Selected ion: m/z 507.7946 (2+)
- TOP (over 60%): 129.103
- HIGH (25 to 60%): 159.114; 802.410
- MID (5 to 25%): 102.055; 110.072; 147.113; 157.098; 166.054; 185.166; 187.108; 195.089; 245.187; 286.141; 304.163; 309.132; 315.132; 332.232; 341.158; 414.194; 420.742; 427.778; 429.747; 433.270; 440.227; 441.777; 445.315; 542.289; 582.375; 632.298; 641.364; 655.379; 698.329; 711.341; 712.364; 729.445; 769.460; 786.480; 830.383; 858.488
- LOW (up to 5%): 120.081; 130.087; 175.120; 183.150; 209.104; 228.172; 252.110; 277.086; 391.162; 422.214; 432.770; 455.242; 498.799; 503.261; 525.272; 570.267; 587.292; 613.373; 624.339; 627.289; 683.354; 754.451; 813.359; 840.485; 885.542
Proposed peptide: GVEFHLGKK (very strong, 99%)
PTMs: none; Elemental formula: C47H75N13O12; Calculated monoisotopic mass: 1013.5658 Da; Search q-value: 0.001; Measured neutral mass: 1013.575 Da; Order taken from the database: G1-V2, G7-K8
Fragment assignments:
* 129.10 = a(2)+
* 858.49 = y(7)+
* 157.10 = b(2)+
* 729.45 = y(6)+
* 110.07 = imm(H)
* 582.38 = y(5)+
* 147.11 = y(1)+
* 445.32 = y(4)+
* 420.74 = y(7)-H2O++
* 102.06 = imm(E)
* 332.23 = y(3)+
* 429.75 = y(7)++
* 286.14 = b(3)+
* 683.35 = b(6)+
* 570.27 = b(5)+
* 130.09 = y(1)-NH3+
* 455.24 = int(FHLG)
* 120.08 = imm(F)

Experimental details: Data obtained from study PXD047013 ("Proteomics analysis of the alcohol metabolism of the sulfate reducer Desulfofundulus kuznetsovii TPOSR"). Sample organism: Desulfofundulus sp. TPOSR. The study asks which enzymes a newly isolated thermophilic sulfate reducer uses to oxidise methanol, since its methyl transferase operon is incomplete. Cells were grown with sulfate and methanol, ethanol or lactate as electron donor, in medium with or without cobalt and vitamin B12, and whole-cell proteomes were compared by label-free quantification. Experimental condition: strain: TPOSR (DSM 110707); genome: GCF_011393055.1; material: cells; treatment: methanol (20 mM) as electron donor; time: mid-exponential phase. Digestion enzyme: trypsin. Acquisition: HCD on Orbitrap Exploris 480.